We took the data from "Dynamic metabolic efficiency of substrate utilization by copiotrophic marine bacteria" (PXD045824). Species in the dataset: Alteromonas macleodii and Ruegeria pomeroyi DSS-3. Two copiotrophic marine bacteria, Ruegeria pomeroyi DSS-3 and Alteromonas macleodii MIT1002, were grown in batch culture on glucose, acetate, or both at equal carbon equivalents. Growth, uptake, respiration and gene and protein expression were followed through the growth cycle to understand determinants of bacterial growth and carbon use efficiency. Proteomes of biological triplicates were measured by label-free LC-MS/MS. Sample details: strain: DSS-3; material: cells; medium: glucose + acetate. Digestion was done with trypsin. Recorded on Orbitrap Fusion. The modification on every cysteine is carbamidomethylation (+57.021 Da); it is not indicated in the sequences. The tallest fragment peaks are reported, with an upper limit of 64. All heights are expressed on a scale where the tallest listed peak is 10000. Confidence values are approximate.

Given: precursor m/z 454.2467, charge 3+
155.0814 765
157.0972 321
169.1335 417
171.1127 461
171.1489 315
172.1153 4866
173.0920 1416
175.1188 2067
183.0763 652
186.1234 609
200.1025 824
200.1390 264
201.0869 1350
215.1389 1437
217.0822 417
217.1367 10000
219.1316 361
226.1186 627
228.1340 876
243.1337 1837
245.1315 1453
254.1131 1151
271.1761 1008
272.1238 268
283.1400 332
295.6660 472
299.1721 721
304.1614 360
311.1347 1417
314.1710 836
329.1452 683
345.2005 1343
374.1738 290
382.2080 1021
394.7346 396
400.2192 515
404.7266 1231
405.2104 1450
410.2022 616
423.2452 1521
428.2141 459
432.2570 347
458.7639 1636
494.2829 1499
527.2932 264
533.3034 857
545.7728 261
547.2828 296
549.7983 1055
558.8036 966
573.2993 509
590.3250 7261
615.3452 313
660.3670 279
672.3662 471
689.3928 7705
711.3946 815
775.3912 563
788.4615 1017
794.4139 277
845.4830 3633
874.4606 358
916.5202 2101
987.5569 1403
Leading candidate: MLEAAGVVGKTER [99%]
Mods: none
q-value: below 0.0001
Source protein: Small ribosomal subunit protein bS16 (rpsP, Q5LNF2)
Organism: Ruegeria pomeroyi
Neutral mass: 1359.718 Da
Residues the ladder does not order: none
Interpreted peaks: 157.0972 internal-GV, 173.0920 internal-EA-28, 175.1188 y1, 183.0763 internal-EA-18, 186.1234 internal-GK, 200.1025 internal-AAG, 201.0869 internal-EA, 215.1389 internal-LE-28, 217.1367 a2, 228.1340 internal-AGV, 243.1337 internal-LE, 245.1315 b2, 254.1131 internal-EAA-18, 272.1238 internal-EAA, 295.6660 y5^2+, 299.1721 internal-AAGV, 304.1614 y2, 314.1710 internal-LEA, 329.1452 internal-EAAG, 345.2005 y6^2+, 374.1738 b3, 394.7346 y7^2+, 405.2104 y3, 423.2452 y8^2+, 458.7639 y9^2+, 494.2829 y10^2+, 533.3034 y4, 549.7983 y11-18^2+, 558.8036 y11^2+, 573.2993 y5-17, 590.3250 y5, 615.3452 y12^2+, 672.3662 y6-17, 689.3928 y6, 788.4615 y7, 845.4830 y8, 916.5202 y9, 987.5569 y10